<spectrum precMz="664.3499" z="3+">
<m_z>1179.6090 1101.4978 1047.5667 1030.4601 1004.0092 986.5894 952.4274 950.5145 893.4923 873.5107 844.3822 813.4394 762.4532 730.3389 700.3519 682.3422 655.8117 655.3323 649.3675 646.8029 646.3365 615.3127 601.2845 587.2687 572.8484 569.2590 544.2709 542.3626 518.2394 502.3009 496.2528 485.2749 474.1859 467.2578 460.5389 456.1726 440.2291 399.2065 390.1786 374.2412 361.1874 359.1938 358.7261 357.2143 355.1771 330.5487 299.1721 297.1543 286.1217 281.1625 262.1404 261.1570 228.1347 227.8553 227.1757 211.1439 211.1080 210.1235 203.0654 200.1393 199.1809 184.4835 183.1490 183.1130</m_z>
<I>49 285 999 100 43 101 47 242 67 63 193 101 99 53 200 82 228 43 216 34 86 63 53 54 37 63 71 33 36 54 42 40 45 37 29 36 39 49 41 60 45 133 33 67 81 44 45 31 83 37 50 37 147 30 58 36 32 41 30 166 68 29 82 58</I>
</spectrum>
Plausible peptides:
1. LLDDSGVIMPGMIFQNLK [0.99]
Modified residues: none; Formula: C89H147N21O26S2; Share of listed intensity explained: 51%; Bonds covered: 11 of 17; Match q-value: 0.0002; From protein: ATPase family gene 2 protein (AFG2, P32794); Residues: 151-168; Observed mass: 1990.028 Da; Stretches of unproven order: D3-G6, N16-K18
Annotated peaks:
m/z 199.18: a2
m/z 200.14: int(NL-CO)
m/z 203.07: int(DS)
m/z 227.18: b2
m/z 228.13: int(NL)
m/z 286.12: int(MPG)
m/z 357.21: y3-NH3
m/z 374.24: y3
m/z 390.18: int(FQN)
m/z 399.21: int(IMPG)
m/z 485.27: y4-NH3
m/z 502.30: y4
m/z 601.28: b6
m/z 649.37: y5
m/z 682.34: b7-H2O
m/z 700.35: b7
m/z 762.45: y6
m/z 813.44: b8
m/z 893.49: y7
m/z 950.51: y8
m/z 1047.57: y9

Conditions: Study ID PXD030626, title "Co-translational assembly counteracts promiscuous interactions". Origin (species): Saccharomyces cerevisiae. Experimental condition: material: affinity pull-down eluate. Proteolytic enzyme: trypsin. Instrument: Orbitrap Fusion Lumos. Fragment m/z values are singly charged equivalents where a charge could be assigned, and as recorded otherwise.